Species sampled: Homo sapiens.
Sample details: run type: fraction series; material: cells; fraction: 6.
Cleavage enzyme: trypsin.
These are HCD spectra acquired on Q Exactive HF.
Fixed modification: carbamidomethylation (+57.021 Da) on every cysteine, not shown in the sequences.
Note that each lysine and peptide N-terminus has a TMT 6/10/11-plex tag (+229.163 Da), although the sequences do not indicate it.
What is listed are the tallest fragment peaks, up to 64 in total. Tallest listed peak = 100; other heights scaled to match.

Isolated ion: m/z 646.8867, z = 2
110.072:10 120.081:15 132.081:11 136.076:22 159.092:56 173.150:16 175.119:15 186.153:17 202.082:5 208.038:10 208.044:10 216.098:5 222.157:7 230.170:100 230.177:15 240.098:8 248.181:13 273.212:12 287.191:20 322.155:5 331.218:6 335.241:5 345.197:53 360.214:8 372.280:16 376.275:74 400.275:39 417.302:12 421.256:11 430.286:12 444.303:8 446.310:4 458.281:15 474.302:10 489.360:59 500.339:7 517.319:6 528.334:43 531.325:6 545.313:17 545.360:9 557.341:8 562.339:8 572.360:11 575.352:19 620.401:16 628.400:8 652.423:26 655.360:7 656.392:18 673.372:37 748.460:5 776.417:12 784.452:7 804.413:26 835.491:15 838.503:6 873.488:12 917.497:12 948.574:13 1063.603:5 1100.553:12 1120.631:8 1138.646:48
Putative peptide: DLSQMLK - moderate, 80%; else DLSQMIK - very low, 15%
Labelled peaks (top candidate):
376.28: y1
489.36: y2
620.40: y3
748.46: y4
835.49: y5
948.57: y6
345.20: b1
458.28: b2
545.31: b3
673.37: b4
804.41: b5
917.50: b6
655.36: b4-H2O
430.29: a2
517.32: a3
776.42: a5
230.17: whole tag